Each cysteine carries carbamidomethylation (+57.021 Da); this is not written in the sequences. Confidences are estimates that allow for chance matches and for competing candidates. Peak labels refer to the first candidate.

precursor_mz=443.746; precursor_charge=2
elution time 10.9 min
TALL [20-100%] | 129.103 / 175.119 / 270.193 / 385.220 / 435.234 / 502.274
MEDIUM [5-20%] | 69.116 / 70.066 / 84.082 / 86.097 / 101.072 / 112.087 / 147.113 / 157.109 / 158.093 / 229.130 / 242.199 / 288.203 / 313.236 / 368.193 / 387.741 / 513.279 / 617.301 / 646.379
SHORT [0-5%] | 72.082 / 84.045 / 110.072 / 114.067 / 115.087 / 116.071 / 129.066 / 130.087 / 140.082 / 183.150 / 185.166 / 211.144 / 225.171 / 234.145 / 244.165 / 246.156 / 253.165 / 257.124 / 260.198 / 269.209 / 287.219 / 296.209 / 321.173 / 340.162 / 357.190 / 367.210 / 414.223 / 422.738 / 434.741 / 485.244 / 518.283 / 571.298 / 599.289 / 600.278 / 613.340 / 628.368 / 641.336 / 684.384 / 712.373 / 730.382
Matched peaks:
* 175.119 = y1
* 246.156 = y2
* 502.274 = y5
* 617.301 = y6
* 730.382 = y7
* 270.193 = b2
* 385.220 = b3
* 513.279 = b5
* 641.336 = b6
* 321.173 = b6^2
* 712.373 = b7
* 157.109 = y1-H2O
* 158.093 = y1-NH3
* 229.130 = y2-NH3
* 357.190 = y3-NH3
* 485.244 = y5-NH3
* 600.278 = y6-NH3
* 253.165 = b2-NH3
* 367.210 = b3-H2O
* 368.193 = b3-NH3
* 242.199 = a2
* 613.340 = a6
* 684.384 = a7
* 434.741 = p-H2O^2
* 435.234 = p-NH3^2
* 129.066 = int(GA)
* 257.124 = int(GAQ)
* 84.045 = immonium Q-NH3
* 86.097 = immonium L/I
* 101.072 = immonium Q
* 112.087 = immonium R-NH3
Assignment: RLN[Deamidated]GAQAR
Estimated confidence: 0.99
Alternatives: none close
Mods: deamidation on N3; Elemental formula: C35H63N15O12; Calculated mass: 885.4781 Da; Share of listed intensity explained: 73%; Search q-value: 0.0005; Protein: Enoyl-CoA hydratase domain-containing protein 2, mitochondrial (Echdc2, Q3TLP5); Residues: 199-206; Taxon: Mus musculus; Precursor neutral mass: 885.477 Da; Residues the ladder does not order: G4-A5

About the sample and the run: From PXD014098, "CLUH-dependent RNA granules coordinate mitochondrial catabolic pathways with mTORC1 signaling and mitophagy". The origin of the sample is Mus musculus. Experimental condition: material: primary hepatocytes; genotype: liver-specific Cluh knockout. Digest: trypsin. The mass spectrometer used was Q Exactive, with HCD as the fragmentation method.